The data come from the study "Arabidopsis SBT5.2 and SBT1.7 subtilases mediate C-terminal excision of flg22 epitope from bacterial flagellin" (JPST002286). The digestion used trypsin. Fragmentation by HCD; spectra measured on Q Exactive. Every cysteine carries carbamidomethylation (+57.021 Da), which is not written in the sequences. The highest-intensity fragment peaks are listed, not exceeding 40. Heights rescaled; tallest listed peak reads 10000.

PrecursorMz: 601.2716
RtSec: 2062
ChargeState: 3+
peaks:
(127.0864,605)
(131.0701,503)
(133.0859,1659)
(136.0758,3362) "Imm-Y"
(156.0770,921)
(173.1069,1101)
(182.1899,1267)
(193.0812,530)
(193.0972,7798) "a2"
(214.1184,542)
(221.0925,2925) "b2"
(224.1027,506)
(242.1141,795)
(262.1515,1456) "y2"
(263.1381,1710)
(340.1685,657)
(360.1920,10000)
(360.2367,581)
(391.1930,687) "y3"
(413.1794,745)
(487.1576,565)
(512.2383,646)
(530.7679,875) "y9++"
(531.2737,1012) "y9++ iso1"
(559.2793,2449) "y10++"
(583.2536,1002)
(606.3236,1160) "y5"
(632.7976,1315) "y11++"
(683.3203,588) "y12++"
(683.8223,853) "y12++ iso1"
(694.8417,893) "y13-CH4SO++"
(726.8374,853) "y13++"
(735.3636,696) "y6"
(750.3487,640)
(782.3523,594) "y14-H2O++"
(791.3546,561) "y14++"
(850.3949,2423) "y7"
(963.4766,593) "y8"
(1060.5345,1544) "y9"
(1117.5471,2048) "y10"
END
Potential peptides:
1. GYESTM[Oxidation]GPIDESKESR (99%)
Calculated monoisotopic mass: 1800.7836 Da; Error: +5.2 ppm; Share of listed intensity explained: 58%; Bond coverage: 12 of 15; Order not fixed by the main ion series: G1-Y2, S12-K13, S15-R16